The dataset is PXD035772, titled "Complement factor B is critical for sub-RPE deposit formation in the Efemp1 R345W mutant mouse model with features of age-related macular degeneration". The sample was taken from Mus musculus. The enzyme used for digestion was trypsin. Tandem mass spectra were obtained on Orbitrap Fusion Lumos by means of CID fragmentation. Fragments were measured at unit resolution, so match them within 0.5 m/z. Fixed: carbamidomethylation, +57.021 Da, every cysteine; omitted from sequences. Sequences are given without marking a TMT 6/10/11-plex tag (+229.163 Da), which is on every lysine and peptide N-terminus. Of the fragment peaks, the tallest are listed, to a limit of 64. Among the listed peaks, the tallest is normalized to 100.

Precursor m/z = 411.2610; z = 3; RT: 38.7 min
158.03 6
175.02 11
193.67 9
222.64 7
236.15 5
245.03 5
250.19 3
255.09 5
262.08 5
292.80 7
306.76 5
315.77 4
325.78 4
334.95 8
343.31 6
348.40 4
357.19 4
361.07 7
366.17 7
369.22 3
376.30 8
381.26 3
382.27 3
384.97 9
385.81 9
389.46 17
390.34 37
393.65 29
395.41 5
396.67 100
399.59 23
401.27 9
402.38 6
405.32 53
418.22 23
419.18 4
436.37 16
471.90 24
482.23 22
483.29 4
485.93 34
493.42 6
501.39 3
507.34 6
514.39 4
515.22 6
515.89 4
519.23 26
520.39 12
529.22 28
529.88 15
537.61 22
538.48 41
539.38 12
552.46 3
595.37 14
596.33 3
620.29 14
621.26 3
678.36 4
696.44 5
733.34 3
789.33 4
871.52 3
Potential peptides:
#1 RLLTTGVSR 99%
Modifications: only the fixed ones; Share of listed intensity explained: 37%; Bonds covered: 8 of 8; Protein: Coronin-2B (Coro2b, Q8BH44); Species: Mus musculus; Order not shown by the fragments: none
Fragment annotation:
- precursor-H2O+++, 405.32
- b7++, 485.93
- b8++, 529.22
- y5, 519.23
- y4, 418.22
- b2-NH3, 482.23
- b6++, 436.37
- b3-NH3, 595.37
- y6, 620.29
- y1, 175.02
- b1++, 193.67
- y3, 361.07
- y1-NH3, 158.03
- y2, 262.08
- b4-NH3, 696.44
- y4 iso1, 419.18
- b4++, 357.19
- b2-NH3 iso1, 483.29
- b6, 871.52
- y6 iso1, 621.26
- b3-NH3 iso1, 596.33
- y7, 733.34